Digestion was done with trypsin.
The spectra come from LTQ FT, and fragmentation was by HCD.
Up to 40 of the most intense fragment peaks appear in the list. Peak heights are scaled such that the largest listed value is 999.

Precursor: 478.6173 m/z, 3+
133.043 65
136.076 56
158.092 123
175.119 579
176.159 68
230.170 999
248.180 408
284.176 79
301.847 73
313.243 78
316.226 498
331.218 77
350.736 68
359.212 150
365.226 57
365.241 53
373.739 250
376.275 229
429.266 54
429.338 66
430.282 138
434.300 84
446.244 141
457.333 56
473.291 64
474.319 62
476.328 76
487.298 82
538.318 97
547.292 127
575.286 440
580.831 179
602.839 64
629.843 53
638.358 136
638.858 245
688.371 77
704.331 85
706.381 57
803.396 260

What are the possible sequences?
- (tmt)-ESELN(deam)K(tmt)VR, 0.99

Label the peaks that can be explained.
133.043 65 ?
136.076 56 ?
158.092 123 y1-NH3
175.119 579 y1
176.159 68 ?
230.170 999 whole tag
248.180 408 ?
284.176 79 ?
301.847 73 ?
313.243 78 ?
316.226 498 y3^2
331.218 77 a1
350.736 68 ?
359.212 150 b1
365.226 57 y4-NH3^2
365.241 53 ?
373.739 250 y4^2
376.275 229 ?
429.266 54 ?
429.338 66 internal K(tmt)V-CO
430.282 138 y5^2
434.300 84 ?
446.244 141 b2
457.333 56 internal K(tmt)V
473.291 64 internal N(deam)K(tmt)
474.319 62 ?
476.328 76 ?
487.298 82 ?
538.318 97 y7^2
547.292 127 a3
575.286 440 b3
580.831 179 b6^2
602.839 64 ?
629.843 53 ?
638.358 136 ?
638.858 245 ?
688.371 77 b4
704.331 85 ?
706.381 57 ?
803.396 260 b5

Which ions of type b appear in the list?
b1, b2, b3, b4, b5 and b6.

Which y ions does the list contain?
y1, y3, y4, y5 and y7.

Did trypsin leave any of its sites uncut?
1 missed, following K6.